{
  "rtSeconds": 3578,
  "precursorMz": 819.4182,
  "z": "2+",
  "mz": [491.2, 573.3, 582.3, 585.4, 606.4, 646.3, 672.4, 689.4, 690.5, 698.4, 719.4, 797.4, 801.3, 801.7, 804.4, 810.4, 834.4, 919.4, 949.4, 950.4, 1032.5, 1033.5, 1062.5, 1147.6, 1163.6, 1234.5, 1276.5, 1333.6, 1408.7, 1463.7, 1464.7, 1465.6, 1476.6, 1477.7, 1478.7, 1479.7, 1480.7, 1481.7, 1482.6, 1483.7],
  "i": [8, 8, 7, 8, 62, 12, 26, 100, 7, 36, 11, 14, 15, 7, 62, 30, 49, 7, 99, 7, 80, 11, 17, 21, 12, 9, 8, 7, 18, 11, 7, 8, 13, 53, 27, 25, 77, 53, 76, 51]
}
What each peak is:
mz,ion
689.4,y7
804.4,y8 +D
919.4,y9 +D
1032.5,y10 +L
1147.6,y11 +D
1276.5,y12 +E
491.2,b2 +(tmtpro)-GE
606.4,b3 +D
719.4,b4 +L
834.4,b5 +D
949.4,b6 +D
1062.5,b7 +L
1163.6,b8 +T
1234.5,b9 +A
1463.7,b12 +SAA
672.4,y7-NH3
810.4,precursor-H2O²⁺
690.5,y7 isotope
950.4,b6 isotope
1033.5,y10 isotope
1464.7,b12 isotope
Peptide candidates:
- (tmtpro)-GEDLDDLTASAAR, probability 99%
Chemical formula: C61[13C]7H113N17[15N]2O27
Monoisotopic mass: 1636.8229 Da
Mass error: -0.6 ppm
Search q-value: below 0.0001
Measured neutral mass: 1636.822 Da
Residues the ladder does not order: S10-A12

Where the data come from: Sample species: Streptomyces formicae. Sample conditions: material: whole-cell biomass; medium: SFM agar; time: 5 days growth. enzyme=trypsin. Fragmentation: CID; instrument: Orbitrap Eclipse. Fragment m/z values are accurate only to about 0.5.